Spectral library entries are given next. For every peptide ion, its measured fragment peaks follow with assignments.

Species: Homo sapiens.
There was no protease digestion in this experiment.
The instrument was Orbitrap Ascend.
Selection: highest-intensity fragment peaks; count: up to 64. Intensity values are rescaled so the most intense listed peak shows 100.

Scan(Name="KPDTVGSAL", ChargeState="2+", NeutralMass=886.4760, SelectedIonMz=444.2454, ms2=[(120.08, 4), (127.04, 3), (129.10, 14), (132.10, 25, "y1"), (133.09, 6), (135.03, 5), (136.08, 6), (149.05, 6), (155.07, 3), (157.11, 3), (157.13, 5), (166.05, 6), (169.10, 3), (173.09, 3), (184.07, 3), (185.13, 3, "y2-18"), (187.11, 5), (198.09, 3), (203.14, 16, "y2"), (222.08, 8), (226.16, 6, "b2"), (227.10, 3), (229.16, 4), (239.15, 5), (239.22, 3), (297.16, 4), (303.14, 6), (308.17, 4), (314.14, 4, "internal PDT"), (334.96, 3), (350.19, 12), (354.08, 5), (358.54, 9), (360.69, 4), (369.69, 4, "b8-18(2+)"), (376.39, 3), (380.20, 6), (383.19, 3), (387.23, 4), (388.55, 4), (391.20, 6), (408.20, 3), (411.22, 6), (426.24, 7), (427.22, 5), (439.93, 4), (441.16, 12), (442.23, 7, "b4"), (541.30, 10, "b5"), (598.32, 7, "b6"), (602.30, 6), (622.33, 4), (623.32, 6), (649.34, 4), (667.34, 37, "b7-18"), (685.35, 53, "b7"), (701.37, 7), (712.36, 5), (720.37, 31), (728.39, 10, "a8"), (738.38, 27, "b8-18"), (756.39, 100, "b8"), (817.41, 8), (886.52, 26)])
Certainty: 0.99